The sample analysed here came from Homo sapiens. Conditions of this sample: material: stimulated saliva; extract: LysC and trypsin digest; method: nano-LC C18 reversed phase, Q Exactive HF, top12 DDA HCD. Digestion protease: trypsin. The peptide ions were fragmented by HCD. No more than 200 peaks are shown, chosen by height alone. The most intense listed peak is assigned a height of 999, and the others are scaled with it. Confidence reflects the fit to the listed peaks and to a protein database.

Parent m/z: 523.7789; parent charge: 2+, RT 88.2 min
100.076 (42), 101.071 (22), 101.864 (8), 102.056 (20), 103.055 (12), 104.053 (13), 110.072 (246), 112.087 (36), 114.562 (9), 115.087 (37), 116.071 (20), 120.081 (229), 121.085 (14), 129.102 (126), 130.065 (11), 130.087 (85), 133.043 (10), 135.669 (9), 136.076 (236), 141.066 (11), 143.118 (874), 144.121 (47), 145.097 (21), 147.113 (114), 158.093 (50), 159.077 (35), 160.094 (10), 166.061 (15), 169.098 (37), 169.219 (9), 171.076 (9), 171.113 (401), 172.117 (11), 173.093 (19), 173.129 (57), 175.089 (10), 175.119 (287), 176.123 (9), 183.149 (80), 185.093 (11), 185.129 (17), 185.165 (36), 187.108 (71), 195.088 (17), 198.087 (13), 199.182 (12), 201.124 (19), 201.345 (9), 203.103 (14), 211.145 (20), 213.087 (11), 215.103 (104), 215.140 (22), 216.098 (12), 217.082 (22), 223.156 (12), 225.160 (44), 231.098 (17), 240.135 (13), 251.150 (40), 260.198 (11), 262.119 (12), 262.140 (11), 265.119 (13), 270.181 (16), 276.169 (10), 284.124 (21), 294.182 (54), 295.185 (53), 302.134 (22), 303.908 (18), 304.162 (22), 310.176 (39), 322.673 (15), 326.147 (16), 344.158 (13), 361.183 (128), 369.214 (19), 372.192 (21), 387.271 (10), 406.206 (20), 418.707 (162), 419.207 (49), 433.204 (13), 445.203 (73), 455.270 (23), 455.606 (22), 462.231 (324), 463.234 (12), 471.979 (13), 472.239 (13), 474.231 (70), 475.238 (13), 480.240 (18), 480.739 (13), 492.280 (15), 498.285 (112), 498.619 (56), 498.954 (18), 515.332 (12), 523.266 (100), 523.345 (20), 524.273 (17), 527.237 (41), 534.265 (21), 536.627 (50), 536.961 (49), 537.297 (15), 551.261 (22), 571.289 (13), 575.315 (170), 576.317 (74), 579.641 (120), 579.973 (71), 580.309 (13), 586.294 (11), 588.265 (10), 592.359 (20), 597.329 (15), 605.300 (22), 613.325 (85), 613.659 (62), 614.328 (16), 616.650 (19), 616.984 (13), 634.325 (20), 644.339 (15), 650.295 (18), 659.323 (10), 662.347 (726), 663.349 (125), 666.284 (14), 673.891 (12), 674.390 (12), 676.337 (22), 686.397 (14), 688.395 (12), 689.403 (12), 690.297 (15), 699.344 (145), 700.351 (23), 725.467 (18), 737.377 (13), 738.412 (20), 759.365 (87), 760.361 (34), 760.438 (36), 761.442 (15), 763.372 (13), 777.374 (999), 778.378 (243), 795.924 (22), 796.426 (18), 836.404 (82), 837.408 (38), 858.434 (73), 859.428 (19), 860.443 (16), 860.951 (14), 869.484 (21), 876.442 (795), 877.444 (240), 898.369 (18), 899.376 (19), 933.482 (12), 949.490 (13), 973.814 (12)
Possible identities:
  GIVDSITGQ[Deamidated]R, probability 0.99
Mods: deamidation on Q9 | Error: +2.7 ppm | Bond coverage: 8 of 9 | Taxon: Homo sapiens | Observed mass: 1045.543 Da | Order not fixed by the main ion series: G1-I2
Annotated peaks:
immonium R-NH3	112.087
internal-TG-H2O	141.066
a2	143.118
a2 iso1	144.121
y1-NH3	158.093
internal-TG	159.077
b2	171.113
b2 iso1	172.117
internal-SI-CO	173.129
y1	175.119
y1 iso1	176.123
internal-VD-CO	187.108
internal-SI	201.124
internal-VD	215.103
internal-IT	215.140
b3	270.181
internal-VDS-H2O	284.124
internal-VDS	302.134
y2	304.162
y6-H2O²⁺	322.673
y3-NH3	344.158
y3	361.183
y4-NH3	445.203
y4	462.231
y4 iso1	463.234
b5	472.239
y5	575.315
y5 iso1	576.317
y6-H2O	644.339
y6	662.347
y6 iso1	663.349
y7-H2O	759.365
y7	777.374
y7 iso1	778.378
y8-H2O	858.434
y8	876.442
y8 iso1	877.444